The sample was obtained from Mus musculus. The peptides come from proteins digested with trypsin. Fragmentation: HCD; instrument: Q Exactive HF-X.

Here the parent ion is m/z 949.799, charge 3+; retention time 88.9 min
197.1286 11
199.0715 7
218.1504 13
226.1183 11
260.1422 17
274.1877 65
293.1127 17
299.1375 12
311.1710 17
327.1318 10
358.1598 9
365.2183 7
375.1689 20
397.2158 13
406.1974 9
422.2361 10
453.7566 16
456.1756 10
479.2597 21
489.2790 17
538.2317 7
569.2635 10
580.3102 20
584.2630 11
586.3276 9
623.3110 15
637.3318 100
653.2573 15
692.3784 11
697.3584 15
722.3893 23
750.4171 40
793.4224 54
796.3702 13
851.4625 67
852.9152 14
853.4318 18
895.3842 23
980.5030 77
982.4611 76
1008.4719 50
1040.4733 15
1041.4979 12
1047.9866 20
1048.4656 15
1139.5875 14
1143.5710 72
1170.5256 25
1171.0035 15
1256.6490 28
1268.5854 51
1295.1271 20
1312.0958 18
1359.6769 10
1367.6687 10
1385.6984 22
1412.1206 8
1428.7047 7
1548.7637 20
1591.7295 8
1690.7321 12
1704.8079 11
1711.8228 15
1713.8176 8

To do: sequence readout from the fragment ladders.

Charge 3+ and m/z 949.799 put the neutral mass of the precursor at 2846.375 Da.

y series (read from the C-terminus; start 19.018, water plus a proton):
y2 218.1504: +199.1326 = perhaps A + K (order unknown)
y3 365.2183: +147.0679 = F
y4 422.2361: +57.0178 = G
y5 479.2597: +57.0236 = G
y6 580.3102: +101.0505 = T
y7 637.3318: +57.0216 = G
y8 750.4171: +113.0853 = L/I
y9 851.4625: +101.0454 = T
y10 980.5030: +129.0405 = E
y11 1143.5710: +163.0680 = Y
y12 1256.6490: +113.0780 = L/I
y13 1385.6984: +129.0494 = E
y14 1548.7637: +163.0653 = Y
y15 1711.8228: +163.0591 = Y
Difference between MH+ and the last y ion: 1135.56 = a gap that this step does not resolve

b fragments, read from the N-terminus, starting with one proton (1.007):
b2 260.1422: +259.1349 = perhaps K + M (order unknown)
b3 375.1689: +115.0267 = D
b4 538.2317: +163.0628 = Y
b5 653.2573: +115.0256 = D
b7 895.3842: +242.1269 = perhaps E + L/I, or K + N (order unknown)
b8 1008.4719: +113.0877 = L/I
b 1591.7295: +583.2576 = a gap that this step does not resolve
b 1704.8079: +113.0784 = L/I

Across the two ladders, b 1008.4719 to the complement of y 1711.8228: 128.10 = K

Reading, N- to C-terminus: {259.1349}DYD{242.1269}LKYYELYETLGTGGF{199.1326} (unresolved stretches are given as masses). L is written for L/I.

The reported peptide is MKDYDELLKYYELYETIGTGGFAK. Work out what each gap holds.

- MK: calculated 259.135, observed 259.1349
- EL: calculated 242.127, observed 242.1269
- AK: calculated 199.132, observed 199.1326
Calculated mass 2846.372 Da; observed 2846.375 Da.

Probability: 99%
Interpreted peaks:
y7 637.33
y10 980.50
y11 1143.57
y9 851.46
b8 1008.47
y8 750.42
y12 1256.65
b7 895.38
y13 1385.70
y5 479.26
b3 375.17
y6 580.31
y14 1548.76
int(YE) 293.11
b2 260.14
b16-H2O(2+) 1040.47
y15 1711.82
b5 653.26
b13(2+) 852.92
y2 218.15
b12(2+) 796.37
b13 1704.81
int(YYEL) 569.26
int(YYE) 456.18
y13-H2O 1367.67
y4 422.24
b5(2+) 327.13
int(DEL) 358.16
int(YEL) 406.20
b12 1591.73
y3 365.22
b4 538.23